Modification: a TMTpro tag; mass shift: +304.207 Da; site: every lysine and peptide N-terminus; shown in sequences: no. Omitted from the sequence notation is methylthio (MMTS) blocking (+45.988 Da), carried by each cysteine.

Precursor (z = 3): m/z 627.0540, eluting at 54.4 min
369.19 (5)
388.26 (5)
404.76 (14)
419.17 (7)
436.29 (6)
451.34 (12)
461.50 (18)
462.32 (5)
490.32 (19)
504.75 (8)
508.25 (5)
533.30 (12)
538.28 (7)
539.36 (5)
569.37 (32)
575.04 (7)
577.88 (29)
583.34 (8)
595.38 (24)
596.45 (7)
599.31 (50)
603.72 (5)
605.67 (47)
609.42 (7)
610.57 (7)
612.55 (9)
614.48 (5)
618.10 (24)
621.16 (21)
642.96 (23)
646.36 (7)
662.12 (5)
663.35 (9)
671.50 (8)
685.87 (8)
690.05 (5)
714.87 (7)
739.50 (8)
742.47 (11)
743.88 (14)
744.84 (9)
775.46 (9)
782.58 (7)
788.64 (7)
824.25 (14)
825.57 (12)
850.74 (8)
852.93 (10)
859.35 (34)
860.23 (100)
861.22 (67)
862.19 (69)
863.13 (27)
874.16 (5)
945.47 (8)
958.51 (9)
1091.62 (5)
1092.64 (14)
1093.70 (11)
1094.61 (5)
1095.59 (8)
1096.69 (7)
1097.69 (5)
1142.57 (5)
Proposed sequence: KALSEFGSK
Certainty: very strong
Modified residues: only the fixed ones | Chemical formula: C67[13C]21H146N14[15N]6O23 | Mass error: +0.3 ppm | Explained intensity: 22% | Bond coverage: 8 of 8 | Taxon: Homo sapiens | Stretches of unproven order: none
Marked peaks: b2^2 404.76 | y5^2 436.29 | y1 451.34 | b3^2 461.50 | b4^2 504.75 | y2 538.28 | b5^2 569.37 | y3 595.38 | y3 iso1 596.45 | precursor-18^3 621.16 | b6^2 642.96 | b7^2 671.50 | b8^2 714.87 | y4 742.47 | y6 958.51 | y8 1142.57

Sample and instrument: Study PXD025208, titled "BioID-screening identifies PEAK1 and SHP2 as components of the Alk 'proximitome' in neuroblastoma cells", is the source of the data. The sample analysed here came from Homo sapiens. Streptavidin pull-down of biotinylated proteins, on-bead LysC/trypsin digestion, TMTpro 16-plex labelling, high-pH reversed-phase fractionation into 5 fractions; nanoLC C18 on Orbitrap Fusion Lumos, SPS-MS3 reporter quantitation. Sample conditions: strain: neuroblastoma cell line expressing inducible ALK-BirA*; material: cells; extract: streptavidin pull-down of biotinylated proteins. Protein digestion was performed with trypsin. Instrument: Orbitrap Fusion Lumos; fragmentation: CID. Fragments were measured at unit resolution, so match them within 0.5 m/z.